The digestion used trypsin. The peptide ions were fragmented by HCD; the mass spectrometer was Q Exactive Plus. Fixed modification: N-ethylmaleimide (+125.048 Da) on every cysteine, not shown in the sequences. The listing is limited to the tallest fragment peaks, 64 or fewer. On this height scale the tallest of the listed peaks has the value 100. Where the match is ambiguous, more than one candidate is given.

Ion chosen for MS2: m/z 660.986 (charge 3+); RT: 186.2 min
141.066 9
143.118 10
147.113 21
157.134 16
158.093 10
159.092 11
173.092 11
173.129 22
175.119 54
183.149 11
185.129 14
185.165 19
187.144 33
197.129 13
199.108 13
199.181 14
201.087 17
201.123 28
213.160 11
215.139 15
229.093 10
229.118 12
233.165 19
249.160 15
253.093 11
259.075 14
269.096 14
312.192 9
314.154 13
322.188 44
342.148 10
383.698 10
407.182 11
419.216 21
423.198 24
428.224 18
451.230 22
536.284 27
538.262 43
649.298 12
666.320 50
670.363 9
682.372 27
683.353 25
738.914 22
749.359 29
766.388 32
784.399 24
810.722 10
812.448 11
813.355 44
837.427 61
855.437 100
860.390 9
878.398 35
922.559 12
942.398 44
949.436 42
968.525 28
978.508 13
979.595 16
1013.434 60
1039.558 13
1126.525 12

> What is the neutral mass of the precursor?
A neutral mass of 1979.936 Da follows from (m/z − 1.00728) × 3.

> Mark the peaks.
a2 at 143.118 | AI-CO internal at 157.134 | y1-NH3 at 158.093 | TA internal at 173.092 | y1 at 175.119 | AI internal at 185.129 | AE internal at 201.087 | DI-CO internal at 201.123 | DI internal at 229.118 | HD internal at 253.093 | y2 at 322.188 | b7-H2O(2+) at 383.698 | y6(2+) at 407.182 | b8-H2O(2+) at 419.216 | b4 at 423.198 | b8(2+) at 428.224 | y3 at 451.230 | b5 at 536.284 | y4 at 538.262 | y5-NH3 at 649.298 | y5 at 666.320 | b6 at 683.353 | y6-CH4SO at 749.359 | b7-H2O at 766.388 | b7 at 784.399 | y6 at 813.355 | b8-H2O at 837.427 | b8 at 855.437 | y7-CH4SO at 878.398 | y7 at 942.398 | y8-CH4SO at 949.436 | b9 at 968.525 | y8 at 1013.434 | b10 at 1039.558 | y9 at 1126.525

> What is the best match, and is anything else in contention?
1. AVHDIFTAIAEM[Oxidation]QSEFR [confident, 99%]